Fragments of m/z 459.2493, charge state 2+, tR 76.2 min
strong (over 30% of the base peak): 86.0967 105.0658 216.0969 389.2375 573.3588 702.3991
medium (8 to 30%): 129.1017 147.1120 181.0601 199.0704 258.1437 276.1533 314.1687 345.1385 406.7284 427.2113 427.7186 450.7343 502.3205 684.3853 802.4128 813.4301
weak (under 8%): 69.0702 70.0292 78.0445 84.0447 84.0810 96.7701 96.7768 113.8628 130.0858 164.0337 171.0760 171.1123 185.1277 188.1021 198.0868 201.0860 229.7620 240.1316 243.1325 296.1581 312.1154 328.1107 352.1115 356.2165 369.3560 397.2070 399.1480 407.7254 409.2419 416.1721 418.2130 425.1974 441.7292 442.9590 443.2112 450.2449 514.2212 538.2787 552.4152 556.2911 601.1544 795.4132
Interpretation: SQEAILEK - almost certain, 99%
Modifications: none | Chemical formula: C39H68N10O15 | Calculated mass: 916.4866 Da | Precursor error: -2.7 ppm | Matched intensity: 70% | Precursor neutral mass: 916.484 Da | Residues the ladder does not order: S1-Q2
Peaks accounted for:
| m/z | ion |
|---|---|
| 702.3991 | y6+ |
| 216.0969 | b2+ |
| 86.0967 | Imm-L/I |
| 389.2375 | y3+ |
| 573.3588 | y5+ |
| 147.1120 | y1+ |
| 276.1533 | y2+ |
| 813.4301 | y7-NH3+ |
| 502.3205 | y4+ |
| 199.0704 | b2-NH3+ |
| 314.1687 | internal EAI |
| 406.7284 | y7-H2O++ |
| 258.1437 | y2-H2O+ |
| 450.7343 | precursor-NH3++ |
| 129.1017 | y1-H2O+ |
| 684.3853 | y6-H2O+ |
| 345.1385 | b3+ |
| 201.0860 | internal EA |
| 243.1325 | internal LE |
| 198.0868 | b2-H2O+ |
| 416.1721 | b4+ |
| 130.0858 | y1-NH3+ |
| 84.0810 | Imm-K-NH3 |
| 84.0447 | Imm-E-H2O |
| 399.1480 | b4-NH3+ |
| 188.1021 | a2+ |
| 328.1107 | b3-NH3+ |
| 296.1581 | internal EAI-H2O |
| 185.1277 | internal AI |
| 450.2449 | precursor-H2O++ |
| 356.2165 | internal ILE |

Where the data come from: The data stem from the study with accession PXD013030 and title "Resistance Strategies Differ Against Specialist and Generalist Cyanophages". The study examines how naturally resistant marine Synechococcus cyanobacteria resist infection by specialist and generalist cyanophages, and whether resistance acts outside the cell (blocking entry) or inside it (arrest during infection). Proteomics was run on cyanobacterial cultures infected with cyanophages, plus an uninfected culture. Conditions of this sample: organism: Synechococcus; treatment: cyanophage infection. Proteolysis was carried out with trypsin. Spectra were acquired by HCD fragmentation; the instrument was Q Exactive.